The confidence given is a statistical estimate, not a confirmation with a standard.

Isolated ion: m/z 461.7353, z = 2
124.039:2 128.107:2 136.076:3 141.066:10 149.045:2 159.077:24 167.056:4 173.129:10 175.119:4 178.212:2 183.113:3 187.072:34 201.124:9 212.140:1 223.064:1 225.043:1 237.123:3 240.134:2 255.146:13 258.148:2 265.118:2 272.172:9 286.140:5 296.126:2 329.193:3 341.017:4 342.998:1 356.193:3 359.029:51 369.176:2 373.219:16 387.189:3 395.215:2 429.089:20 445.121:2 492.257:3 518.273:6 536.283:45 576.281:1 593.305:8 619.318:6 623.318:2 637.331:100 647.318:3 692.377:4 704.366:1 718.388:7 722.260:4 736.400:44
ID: GEVTYTPR 99%
Modified residues: none | Elemental formula: C40H63N11O14 | Calculated monoisotopic mass: 921.4556 Da | Precursor error: +0.5 ppm | Explained intensity: 72% | Bond coverage: 6 of 7 | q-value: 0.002 | Neutral mass: 921.456 Da | Residues whose order the peaks leave open: G1-E2
Interpreted peaks: y5 at 637.331; y4 at 536.283; y6 at 736.400; b2 at 187.072; a2 at 159.077; y3 at 373.219; y2-NH3 at 255.146; internal VT-CO at 173.129; y2 at 272.172; internal VT at 201.124; y6-H2O at 718.388; y5-H2O at 619.318; y4-H2O at 518.273; b3 at 286.140; y1 at 175.119; y3-NH3 at 356.193; internal VT-H2O at 183.113; internal TY-CO at 237.123; b4 at 387.189; imm(Y) at 136.076; internal TY at 265.118; b4-H2O at 369.176; a3 at 258.148

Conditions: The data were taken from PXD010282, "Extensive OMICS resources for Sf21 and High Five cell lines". Species listed for the study: Spodoptera frugiperda and Trichoplusia ni. The digesting enzyme was trypsin. Fragment m/z values are singly charged equivalents where a charge could be assigned, and as recorded otherwise.